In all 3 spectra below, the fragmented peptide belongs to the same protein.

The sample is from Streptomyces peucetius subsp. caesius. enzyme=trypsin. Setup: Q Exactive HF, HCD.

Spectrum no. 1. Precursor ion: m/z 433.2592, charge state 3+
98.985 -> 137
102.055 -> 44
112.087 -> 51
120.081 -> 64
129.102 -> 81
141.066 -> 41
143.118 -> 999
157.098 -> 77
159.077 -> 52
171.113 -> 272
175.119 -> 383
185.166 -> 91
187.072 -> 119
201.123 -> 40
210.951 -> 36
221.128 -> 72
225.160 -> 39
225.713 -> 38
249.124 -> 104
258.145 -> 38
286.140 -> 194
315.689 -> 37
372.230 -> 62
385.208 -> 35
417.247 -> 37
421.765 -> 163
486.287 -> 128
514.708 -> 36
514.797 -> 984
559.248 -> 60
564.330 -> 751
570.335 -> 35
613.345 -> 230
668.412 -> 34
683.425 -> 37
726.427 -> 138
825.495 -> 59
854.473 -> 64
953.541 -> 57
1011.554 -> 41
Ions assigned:
175.119 y1+
417.247 y3+
315.689 y5++
372.230 y6++
421.765 y7++
486.287 y8++
514.797 y9++
564.330 y10++
171.113 b2+
613.345 y5-NH3+
726.427 y6-NH3+
825.495 y7-NH3+
1011.554 y9-NH3+
143.118 a2+
129.102 internal VG-CO
157.098 internal VG
159.077 internal GE-CO
187.072 internal GE
286.140 internal VGE
385.208 internal VGEV
102.055 immonium E
112.087 immonium R-NH3
Putative peptide: GLVGEVIGRIER
P(correct): 0.99

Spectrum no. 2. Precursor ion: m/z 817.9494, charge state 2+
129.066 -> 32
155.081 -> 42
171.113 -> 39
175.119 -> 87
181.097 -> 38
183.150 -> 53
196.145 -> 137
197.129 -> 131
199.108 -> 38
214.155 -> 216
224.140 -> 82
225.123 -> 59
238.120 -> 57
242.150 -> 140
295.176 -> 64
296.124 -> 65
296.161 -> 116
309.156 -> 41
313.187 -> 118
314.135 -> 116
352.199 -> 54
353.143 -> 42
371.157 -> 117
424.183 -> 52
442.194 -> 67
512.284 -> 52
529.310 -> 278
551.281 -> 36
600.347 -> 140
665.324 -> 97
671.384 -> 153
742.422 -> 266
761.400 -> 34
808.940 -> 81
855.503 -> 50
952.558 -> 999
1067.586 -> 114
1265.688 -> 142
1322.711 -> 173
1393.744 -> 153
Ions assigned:
175.119 y1+
529.310 y5+
600.347 y6+
671.384 y7+
742.422 y8+
855.503 y9+
952.558 y10+
1067.586 y11+
1265.688 y13+
1322.711 y14+
1393.744 y15+
242.150 b2+
313.187 b3+
512.284 y5-NH3+
224.140 b2-H2O+
225.123 b2-NH3+
295.176 b3-H2O+
296.161 b3-NH3+
352.199 b4-H2O+
551.281 b6-NH3+
665.324 b7-H2O+
214.155 a2+
808.940 prec-H2O++
129.066 internal AG
155.081 internal GP
171.113 internal PT-CO
181.097 internal PT-H2O
199.108 internal PT
296.124 internal PTD-H2O
314.135 internal PTD
371.157 internal GPTD
Putative peptide: QLAGPTDPIAAAPGSIR
P(correct): 0.99

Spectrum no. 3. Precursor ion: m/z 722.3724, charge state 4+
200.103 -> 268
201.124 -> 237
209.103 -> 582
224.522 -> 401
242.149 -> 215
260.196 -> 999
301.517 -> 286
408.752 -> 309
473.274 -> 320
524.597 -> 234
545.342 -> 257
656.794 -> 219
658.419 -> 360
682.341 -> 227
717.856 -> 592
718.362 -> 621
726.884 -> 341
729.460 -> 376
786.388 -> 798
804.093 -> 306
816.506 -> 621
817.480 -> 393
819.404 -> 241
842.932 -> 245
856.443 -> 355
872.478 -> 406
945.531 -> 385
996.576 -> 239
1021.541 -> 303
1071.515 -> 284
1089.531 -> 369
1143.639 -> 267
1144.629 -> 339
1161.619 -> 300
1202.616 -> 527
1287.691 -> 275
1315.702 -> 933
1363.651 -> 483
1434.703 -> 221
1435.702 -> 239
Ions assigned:
260.196 y2+
545.342 y4+
658.419 y5+
729.460 y6+
816.506 y7+
408.752 y7++
945.531 y8+
473.274 y8++
1161.619 y10+
1363.651 y12+
682.341 y12++
1434.703 y13+
717.856 y13++
786.388 y14++
524.597 y14+++
842.932 y15++
856.443 y23+++
1089.531 b10+
1202.616 b11+
1315.702 b12+
726.884 b13++
1071.515 b10-H2O+
718.362 b13-NH3++
209.103 internal HA
1435.702 y13+ M+1
Putative peptide: GDFGTIVRENLIHASDSEESAIRELK
P(correct): 0.99

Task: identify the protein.
Nucleoside diphosphate kinase (ndk, A0ABY6I815).

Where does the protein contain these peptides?
GLVGEVIGRIER (17-28), QLAGPTDPIAAAPGSIR (88-104), GDFGTIVRENLIHASDSEESAIRELK (105-130).

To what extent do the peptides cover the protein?
The peptides include 55 of the 137 residues of the protein (40%).